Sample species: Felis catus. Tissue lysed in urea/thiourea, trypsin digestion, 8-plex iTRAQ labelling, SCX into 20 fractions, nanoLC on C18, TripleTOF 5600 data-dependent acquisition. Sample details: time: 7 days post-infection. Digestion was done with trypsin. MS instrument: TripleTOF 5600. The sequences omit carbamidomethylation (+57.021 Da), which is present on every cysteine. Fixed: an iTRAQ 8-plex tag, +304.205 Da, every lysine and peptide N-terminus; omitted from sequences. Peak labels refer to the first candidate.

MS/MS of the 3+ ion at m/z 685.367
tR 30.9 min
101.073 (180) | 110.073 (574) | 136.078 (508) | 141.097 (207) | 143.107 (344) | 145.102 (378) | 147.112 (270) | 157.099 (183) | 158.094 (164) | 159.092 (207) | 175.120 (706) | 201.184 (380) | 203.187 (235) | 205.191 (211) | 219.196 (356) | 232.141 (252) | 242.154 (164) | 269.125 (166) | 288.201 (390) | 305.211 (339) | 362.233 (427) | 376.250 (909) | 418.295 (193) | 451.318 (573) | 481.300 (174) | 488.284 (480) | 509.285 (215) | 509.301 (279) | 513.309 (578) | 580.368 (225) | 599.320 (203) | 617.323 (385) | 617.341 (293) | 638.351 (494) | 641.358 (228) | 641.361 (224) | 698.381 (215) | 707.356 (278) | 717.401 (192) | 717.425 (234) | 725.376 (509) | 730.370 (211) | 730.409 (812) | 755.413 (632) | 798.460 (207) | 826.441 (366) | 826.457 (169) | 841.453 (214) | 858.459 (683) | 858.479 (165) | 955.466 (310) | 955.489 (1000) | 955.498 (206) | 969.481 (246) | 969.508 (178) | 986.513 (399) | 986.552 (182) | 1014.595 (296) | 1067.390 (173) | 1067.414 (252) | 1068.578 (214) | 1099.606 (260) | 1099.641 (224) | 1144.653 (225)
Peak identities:
m/z 175.120: y1 +R
m/z 288.201: y2 +L
m/z 488.284: y4 +AE
m/z 617.323: y5 +E
m/z 730.409: y6 +L
m/z 858.459: y7 +Q
m/z 986.513: y8 +Q
m/z 1099.606: y9 +L
m/z 376.250: b1 +A
m/z 513.309: b2 +H
m/z 641.361: b3 +Q
m/z 698.381: b4 +G
m/z 755.413: b5 +G
m/z 826.441: b6 +A
m/z 955.489: b7 +E
m/z 1068.578: b8 +L
m/z 158.094: y1-NH3
m/z 599.320: y5-H2O
m/z 841.453: y7-NH3
m/z 969.508: y8-NH3
m/z 110.073: H immonium
m/z 305.211: intact tag
Possible sequences:
1) AHQGGAELQQLEAELR (firm)
Calculated monoisotopic mass: 2053.0859 Da | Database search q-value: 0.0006 | Measured neutral mass: 2053.079 Da | Order taken from the database: A13-E14